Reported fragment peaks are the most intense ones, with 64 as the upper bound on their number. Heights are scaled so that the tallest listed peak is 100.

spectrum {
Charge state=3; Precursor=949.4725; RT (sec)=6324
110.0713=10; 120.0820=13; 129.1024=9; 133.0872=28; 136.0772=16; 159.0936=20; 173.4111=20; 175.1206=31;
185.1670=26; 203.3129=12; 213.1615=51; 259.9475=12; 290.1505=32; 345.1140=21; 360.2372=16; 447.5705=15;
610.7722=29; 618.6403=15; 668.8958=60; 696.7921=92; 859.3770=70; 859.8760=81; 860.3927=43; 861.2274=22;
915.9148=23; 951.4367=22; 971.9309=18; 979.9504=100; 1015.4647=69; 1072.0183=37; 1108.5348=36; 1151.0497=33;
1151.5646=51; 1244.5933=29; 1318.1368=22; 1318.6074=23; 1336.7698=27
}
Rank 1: VIFWSALAGAIPLN[+0.9840]GDSEEEANRDDR
Estimated probability: 0.90
Mods: deamidation on N14 | Theoretical neutral mass: 2845.3519 Da | Mass error: +15.4 ppm | Cleavages seen: 13 of 25 | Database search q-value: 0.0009 | From protein: Large subunit GTPase 1 homolog (LSG1, Q9H089) | Precursor neutral mass: 2845.396 Da | Order not fixed by the main ion series: V1-I2, S5-A6, P12-N14, G15-D16, S17-D24
What each peak is:
  120.08 imm F
  159.09 imm W
  175.12 y1
  185.17 a2
  213.16 b2
  290.15 y2
  360.24 b3
  610.77 y10++
  696.79 y12++
  859.38 y15++
  859.88 y15++ 13C
  915.91 y16++
  951.44 y17++
  979.95 y18++
  1015.46 y19++
  1072.02 y20++
  1151.05 y22++

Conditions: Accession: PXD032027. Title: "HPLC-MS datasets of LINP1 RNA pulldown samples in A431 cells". Source species: Homo sapiens. The peptides result from digestion with trypsin. Peptides were fragmented with HCD and the spectra were recorded on Orbitrap Fusion.